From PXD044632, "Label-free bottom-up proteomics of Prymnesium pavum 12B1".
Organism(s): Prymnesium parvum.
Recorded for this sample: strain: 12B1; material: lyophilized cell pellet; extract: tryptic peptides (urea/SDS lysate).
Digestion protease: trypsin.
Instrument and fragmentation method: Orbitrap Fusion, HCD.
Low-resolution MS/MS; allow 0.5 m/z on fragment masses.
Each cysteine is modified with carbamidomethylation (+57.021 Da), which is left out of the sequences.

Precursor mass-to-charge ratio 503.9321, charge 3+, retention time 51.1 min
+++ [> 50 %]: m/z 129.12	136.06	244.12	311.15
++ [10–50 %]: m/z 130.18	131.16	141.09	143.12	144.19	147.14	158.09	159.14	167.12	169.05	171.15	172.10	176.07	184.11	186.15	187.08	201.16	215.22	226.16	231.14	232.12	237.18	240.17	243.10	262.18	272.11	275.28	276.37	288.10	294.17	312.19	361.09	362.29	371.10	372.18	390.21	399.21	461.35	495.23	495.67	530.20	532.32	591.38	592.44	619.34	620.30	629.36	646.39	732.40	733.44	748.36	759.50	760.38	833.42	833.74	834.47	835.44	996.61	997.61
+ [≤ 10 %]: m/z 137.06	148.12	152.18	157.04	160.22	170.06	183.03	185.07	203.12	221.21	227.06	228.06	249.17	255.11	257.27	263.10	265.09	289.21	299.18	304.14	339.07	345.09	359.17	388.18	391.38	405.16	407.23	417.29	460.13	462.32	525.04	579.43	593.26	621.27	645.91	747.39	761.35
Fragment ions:
y(1) +K: 147.14
y(2) +K: 275.28
y(4) +AD: 461.35
y(5) +A: 532.32
y(6) +S: 619.34
y(7) +L: 732.40
y(8) +T: 833.42
y(8)^2: 417.29
y(9) +Y: 996.61
b(2) +AN: 186.15
b(3) +G: 243.10
y(1)-H2O: 129.12
y(2)-H2O: 257.27
b(2)-NH3: 169.05
b(3)-NH3: 226.16
a(2): 158.09
Y immonium: 136.06
y(4) isotope: 462.32
Best hit: ANGLGTYTLSAADKK, very strong
Formula: C65H108N18O23; Precursor error: -6.0 ppm; Source protein: Uncharacterized protein (AB1Y20_015426, A0AB34JYC4); Protein positions: 142-156; Species: Prymnesium parvum; Precursor neutral mass: 1508.774 Da